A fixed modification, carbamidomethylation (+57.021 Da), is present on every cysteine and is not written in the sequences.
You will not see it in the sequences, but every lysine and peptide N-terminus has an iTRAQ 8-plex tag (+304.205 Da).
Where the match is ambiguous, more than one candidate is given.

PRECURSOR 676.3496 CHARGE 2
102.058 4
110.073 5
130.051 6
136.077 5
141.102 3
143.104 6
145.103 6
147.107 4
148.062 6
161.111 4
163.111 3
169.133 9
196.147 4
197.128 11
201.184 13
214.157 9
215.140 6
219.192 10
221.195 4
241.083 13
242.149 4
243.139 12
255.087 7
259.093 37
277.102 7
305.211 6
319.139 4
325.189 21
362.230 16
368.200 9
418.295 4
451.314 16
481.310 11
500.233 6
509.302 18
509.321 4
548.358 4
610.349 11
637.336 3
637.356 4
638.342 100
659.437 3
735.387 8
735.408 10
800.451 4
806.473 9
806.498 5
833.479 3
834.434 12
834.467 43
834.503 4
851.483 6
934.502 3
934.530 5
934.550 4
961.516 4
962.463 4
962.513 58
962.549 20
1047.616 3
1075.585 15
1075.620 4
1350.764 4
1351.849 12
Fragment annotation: 148.062 -> y1 +E; 277.102 -> y2 +E; 362.230 -> b1 +G; 509.302 -> b2 +F; 638.342 -> b3 +E; 735.408 -> b4 +P; 834.467 -> b5 +V; 962.513 -> b6 +Q; 1075.620 -> b7 +I; 130.051 -> y1-H2O; 259.093 -> y2-H2O; 500.233 -> y4-H2O; 481.310 -> a2; 610.349 -> a3; 806.473 -> a5; 934.530 -> a6; 1047.616 -> a7; 169.133 -> internal PV-CO; 197.128 -> internal PV; 214.157 -> internal QI-CO; 242.149 -> internal QI; 325.189 -> internal PVQ; 305.211 -> whole tag
Candidate sequences: {"GFEPVQIEE": 0.99}
Modified residues: only the fixed ones | Elemental formula: C54[13C]7H94N13[15N]O20 | Monoisotopic mass: 1350.6974 Da | Backbone bonds with an ion: 8 of 8 | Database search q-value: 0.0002 | From protein: Uncharacterized protein (Ahy_A05g021782, A0A445CYB3) | Location: 353-361 | Species: Arachis hypogaea | Precursor neutral mass: 1350.685 Da | Order not fixed by the main ion series: none

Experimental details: Sample organism: Arachis hypogaea. Digest: trypsin. The experiment used TripleTOF 5600 as its mass spectrometer.